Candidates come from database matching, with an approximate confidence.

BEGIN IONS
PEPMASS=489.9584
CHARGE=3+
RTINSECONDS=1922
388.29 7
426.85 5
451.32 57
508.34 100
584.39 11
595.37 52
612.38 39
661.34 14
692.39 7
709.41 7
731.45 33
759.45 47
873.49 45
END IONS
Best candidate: LVTRAAFNSGK(+304.21)
Probability correct: 0.99
Also possible: none close
Precursor mass error: +0.3 ppm; Matched intensity: 94%; Cleavages seen: 5 of 10; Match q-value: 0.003; Neutral mass: 1466.853 Da
Assigned peaks:
- y1 +K(+304.21), 451.32
- y2 +G, 508.34
- y3 +S, 595.37
- y4 +N, 709.41
- b6, 612.38
- b7 +F, 759.45
- b8 +N, 873.49
- y4-NH3, 692.39
- a6, 584.39
- a7, 731.45

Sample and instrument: The sample is from Homo sapiens. Peptides were produced with trypsin as the protease. MS used: Q Exactive.